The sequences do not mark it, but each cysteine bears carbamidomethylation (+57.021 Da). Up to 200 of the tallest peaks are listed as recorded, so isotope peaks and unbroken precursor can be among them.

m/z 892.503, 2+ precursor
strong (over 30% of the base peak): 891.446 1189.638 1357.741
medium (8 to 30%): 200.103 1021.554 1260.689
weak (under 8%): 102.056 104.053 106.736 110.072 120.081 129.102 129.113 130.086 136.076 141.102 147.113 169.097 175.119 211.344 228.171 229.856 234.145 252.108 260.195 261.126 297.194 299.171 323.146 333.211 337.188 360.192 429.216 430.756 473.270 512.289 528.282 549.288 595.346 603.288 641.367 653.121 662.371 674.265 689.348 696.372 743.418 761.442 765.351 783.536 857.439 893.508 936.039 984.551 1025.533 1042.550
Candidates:
  AQVKPAPAPYVLTDVSK	firm
Modified residues: none
Monoisotopic mass: 1782.9880 Da
Backbone bonds with an ion: 13 of 16
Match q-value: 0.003
Source protein: ferredoxin--NADP(+) reductase (PPAR00522_LOCUS18055, A0A7S0YNY5)
Residues: 27-43
Observed mass: 1782.991 Da
Order not shown by the fragments: A1-Q2, P7-A8, T13-D14
Labelled peaks:
147.113,y1
234.145,y2
333.211,y3
549.288,y5
662.371,y6
761.442,y7
1021.554,y9
1189.638,y11
1260.689,y12
1357.741,y13
743.418,y14²⁺
200.103,b2
299.171,b3
595.346,b6
430.756,b9²⁺
512.289,b10²⁺
129.102,y1-H2O
130.086,y1-NH3
141.102,internal PA-CO
169.097,internal PA
228.171,internal VK
261.126,internal PY
297.194,internal KPA
337.188,internal PAPA
360.192,internal PYV
429.216,internal PAPY
528.282,internal PAPYV
641.367,internal PAPYVL
689.348,internal PYVLTD
136.076,imm Y

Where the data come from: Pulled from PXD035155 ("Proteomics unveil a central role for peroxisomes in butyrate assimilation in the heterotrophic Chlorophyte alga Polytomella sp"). The origin of the sample is Polytomella sp. SAG 198.80. The sample: strain: SAG 198.80; material: cells; medium: HBP medium with butyrate (1 gC/L); time: exponential growth phase. The proteins underwent trypsin digestion. The instrument was Q Exactive HF.